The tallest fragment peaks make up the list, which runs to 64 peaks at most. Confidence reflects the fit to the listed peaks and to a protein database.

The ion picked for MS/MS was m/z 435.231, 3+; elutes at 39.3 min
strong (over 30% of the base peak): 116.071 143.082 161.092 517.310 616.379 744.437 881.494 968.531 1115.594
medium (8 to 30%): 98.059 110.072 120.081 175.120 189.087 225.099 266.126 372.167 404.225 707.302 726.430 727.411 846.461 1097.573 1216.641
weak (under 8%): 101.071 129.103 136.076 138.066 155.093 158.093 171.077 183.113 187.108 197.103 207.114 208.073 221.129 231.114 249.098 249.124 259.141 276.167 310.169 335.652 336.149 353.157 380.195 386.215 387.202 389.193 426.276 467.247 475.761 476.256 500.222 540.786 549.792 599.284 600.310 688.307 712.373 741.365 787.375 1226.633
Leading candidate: STFSHQVLQTR
Probability correct: 99%
Modifications: none | Molecular formula: C56H90N18O18 | Theoretical neutral mass: 1302.6680 Da | Intensity explained: 79% | Cleavages seen: 10 of 10 | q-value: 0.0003 | Protein: Dual serine/threonine and tyrosine protein kinase (DSTYK, Q6XUX3) | Location: 344-354 | Species: Homo sapiens | Order not shown by the fragments: none
Annotation: 101.071 (immonium Q); 110.072 (immonium H); 120.081 (immonium F); 158.093 (y1-NH3+); 161.092 (a2+); 171.077 (b2-H2O+); 175.120 (y1+); 189.087 (b2+); 197.103 (internal SH-CO); 221.129 (internal TF-CO); 225.099 (internal SH); 231.114 (internal TF-H2O); 249.124 (internal TF); 259.141 (y2-NH3+); 266.126 (internal HQ); 276.167 (y2+); 335.652 (b6-H2O++); 353.157 (internal SHQ); 372.167 (internal FSH); 386.215 (y3-H2O+); 387.202 (y3-NH3+); 404.225 (y3+); 475.761 (y8-H2O++); 476.256 (y8-NH3++); 500.222 (internal FSHQ); 517.310 (y4+); 549.792 (y9-NH3++); 600.310 (y10-NH3++); 616.379 (y5+); 688.307 (b6+); 726.430 (y6-H2O+); 727.411 (y6-NH3+); 744.437 (y6+); 787.375 (b7+); 881.494 (y7+); 968.531 (y8+); 1097.573 (y9-H2O+); 1115.594 (y9+); 1216.641 (y10+)

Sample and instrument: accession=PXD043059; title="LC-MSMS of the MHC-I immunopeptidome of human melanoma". The sample was prepared from Homo sapiens. Recorded for this sample: extract: MHC class I immunoprecipitated peptides. Note that the peptides were measured with no protease digestion. Instrument used: orbitrap.